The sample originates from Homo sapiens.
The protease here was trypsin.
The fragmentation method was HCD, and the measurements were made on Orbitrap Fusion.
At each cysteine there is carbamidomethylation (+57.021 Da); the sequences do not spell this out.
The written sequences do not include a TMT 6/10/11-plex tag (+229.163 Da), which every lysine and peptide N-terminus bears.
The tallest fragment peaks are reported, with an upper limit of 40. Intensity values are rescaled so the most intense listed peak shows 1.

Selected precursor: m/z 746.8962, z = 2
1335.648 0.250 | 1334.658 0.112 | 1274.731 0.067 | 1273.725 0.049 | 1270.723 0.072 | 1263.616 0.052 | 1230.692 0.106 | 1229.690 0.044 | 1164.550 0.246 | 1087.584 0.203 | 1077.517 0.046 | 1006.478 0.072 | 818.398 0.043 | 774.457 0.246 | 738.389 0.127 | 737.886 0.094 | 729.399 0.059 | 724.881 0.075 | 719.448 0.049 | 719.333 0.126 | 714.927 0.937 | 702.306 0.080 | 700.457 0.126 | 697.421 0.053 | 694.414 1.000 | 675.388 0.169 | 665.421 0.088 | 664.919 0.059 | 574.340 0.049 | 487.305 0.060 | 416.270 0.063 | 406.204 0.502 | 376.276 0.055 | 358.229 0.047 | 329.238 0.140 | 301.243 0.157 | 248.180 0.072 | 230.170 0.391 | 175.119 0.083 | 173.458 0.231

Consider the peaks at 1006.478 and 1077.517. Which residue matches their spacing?
That is a gap of 71.039, so it matches alanine (A) (residue mass 71.037).

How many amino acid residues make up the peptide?
13 residues in total.

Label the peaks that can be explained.
175.119 is y1, 406.204 is y4, 719.333 is y7, 818.398 is y8, 1006.478 is y10, 1077.517 is y11, 1164.550 is y12, 329.238 is b1, 416.270 is b2, 487.305 is b3, 574.340 is b4, 675.388 is b5, 774.457 is b6, 1087.584 is b9, 702.306 is y7-NH3, 301.243 is a1, 737.886 is p-H2O²⁺, 230.170 is intact tag, 738.389 is p-H2O²⁺ isotope

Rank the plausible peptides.
VSASTVPTDGSSR (prob. 99%)

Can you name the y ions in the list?
y1, y4, y7, y8, y10, y11 and y12.

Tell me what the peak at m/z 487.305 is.
What appears at m/z 487.305 is b3, namely the first 3 residues (VSA), charge 1+.